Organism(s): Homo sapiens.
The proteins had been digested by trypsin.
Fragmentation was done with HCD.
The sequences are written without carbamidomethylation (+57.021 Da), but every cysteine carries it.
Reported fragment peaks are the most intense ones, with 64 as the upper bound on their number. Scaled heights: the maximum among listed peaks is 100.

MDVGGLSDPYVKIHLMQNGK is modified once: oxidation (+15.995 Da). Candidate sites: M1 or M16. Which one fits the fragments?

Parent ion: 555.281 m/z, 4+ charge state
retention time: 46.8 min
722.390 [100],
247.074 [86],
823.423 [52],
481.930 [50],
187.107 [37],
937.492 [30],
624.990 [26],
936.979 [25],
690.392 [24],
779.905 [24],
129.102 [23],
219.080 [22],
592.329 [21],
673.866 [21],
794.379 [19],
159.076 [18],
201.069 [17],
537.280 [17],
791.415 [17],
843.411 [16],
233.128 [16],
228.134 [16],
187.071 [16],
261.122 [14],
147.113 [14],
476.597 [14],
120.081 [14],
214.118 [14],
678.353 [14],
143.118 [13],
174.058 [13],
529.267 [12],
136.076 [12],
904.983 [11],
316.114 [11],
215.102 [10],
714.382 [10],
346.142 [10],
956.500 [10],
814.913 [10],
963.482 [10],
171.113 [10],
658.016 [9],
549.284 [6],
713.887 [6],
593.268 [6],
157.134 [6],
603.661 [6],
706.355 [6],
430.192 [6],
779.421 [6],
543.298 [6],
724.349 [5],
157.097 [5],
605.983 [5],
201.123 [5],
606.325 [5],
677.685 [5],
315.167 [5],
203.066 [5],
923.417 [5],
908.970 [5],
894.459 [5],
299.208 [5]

Site = M16; peptide = MDVGGLSDPYVKIHLM(+15.99)QNGK. The observation of b(2) at 247.074, y(12)²⁺ at 722.390 and y(14)²⁺ at 823.423 is consistent with M16 and inconsistent with M1.

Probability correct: 99%
Fragment ions: 722.390: y(12)²⁺ | 247.074: b(2) | 823.423: y(14)²⁺ | 481.930: y(12)³⁺ | 187.107: y(2)-NH3 | 624.990: y(17)³⁺ | 936.979: y(17)²⁺ | 690.392: y(12)-CH4SO²⁺ | 779.905: y(13)²⁺ | 129.102: y(1)-H2O | 219.080: a(2) | 592.329: y(10)²⁺ | 673.866: y(11)²⁺ | 843.411: y(7) | 233.128: int PY-CO | 228.134: int GGL | 261.122: int PY | 147.113: y(1) | 214.118: int VGG | 143.118: int GL-CO | 136.076: Imm-Y | 904.983: y(17)-CH4SO²⁺ | 215.102: int DV | 714.382: y(12)-NH3²⁺ isotope | 346.142: b(3) | 956.500: y(8) | 814.913: y(14)-NH3²⁺ | 171.113: int GL | 658.016: y(18)³⁺ | 549.284: y(14)³⁺ | 713.887: y(12)-NH3²⁺ | 593.268: y(5) | 706.355: y(6) | 157.097: int VG | 605.983: y(16)³⁺ | 201.123: int LS | 315.167: int GGLS | 203.066: int SD